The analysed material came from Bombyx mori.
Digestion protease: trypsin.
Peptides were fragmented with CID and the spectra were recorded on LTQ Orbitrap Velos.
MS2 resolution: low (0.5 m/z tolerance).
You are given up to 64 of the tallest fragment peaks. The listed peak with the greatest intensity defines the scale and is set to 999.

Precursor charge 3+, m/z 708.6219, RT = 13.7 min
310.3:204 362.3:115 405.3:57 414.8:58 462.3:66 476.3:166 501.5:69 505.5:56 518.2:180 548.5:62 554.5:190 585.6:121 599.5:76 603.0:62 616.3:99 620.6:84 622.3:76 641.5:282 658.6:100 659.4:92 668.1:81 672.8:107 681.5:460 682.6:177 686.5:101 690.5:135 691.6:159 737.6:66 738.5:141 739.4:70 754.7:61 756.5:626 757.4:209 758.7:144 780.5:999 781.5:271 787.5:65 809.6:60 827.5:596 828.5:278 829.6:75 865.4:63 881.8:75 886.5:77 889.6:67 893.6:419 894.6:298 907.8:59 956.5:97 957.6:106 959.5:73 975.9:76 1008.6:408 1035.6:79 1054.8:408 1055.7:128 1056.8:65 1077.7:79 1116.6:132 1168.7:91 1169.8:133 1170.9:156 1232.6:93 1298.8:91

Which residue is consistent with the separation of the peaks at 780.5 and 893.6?
Observed difference: 113.1. Matching residue: leucine or isoleucine (L/I). Residue mass: 113.1.

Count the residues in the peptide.
Peptide length = 17 residues.

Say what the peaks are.
310.3	y2 +YK
554.5	y4 +DE
641.5	y5 +S
756.5	y6 +D
827.5	y7 +A
956.5	y8 +E
1116.6	y9 +C[Carbamidomethyl]
616.3	y10(2+) +D
672.8	y11(2+) +L
518.2	b4
681.5	b5 +Y
780.5	b6 +V
893.6	b7 +L
1008.6	b8 +D
1168.7	b9 +C[Carbamidomethyl]
738.5	y6-H2O
809.6	y7-H2O
682.6	b5+i
757.4	y6+i
781.5	b6+i
828.5	y7+i
894.6	b7+i

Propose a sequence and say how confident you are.
#1 LC[Carbamidomethyl]EDYVLDC[Carbamidomethyl]EADSDEYK: confident

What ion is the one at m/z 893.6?
m/z: 893.6 | Ion: b7 | Description: the first 7 residues (LCEDYVL), charge 1+

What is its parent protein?
Tudor domain-containing protein 1 (A0A8R2HQV4), residues 525 to 541; it is shared, with other genes numbering 2.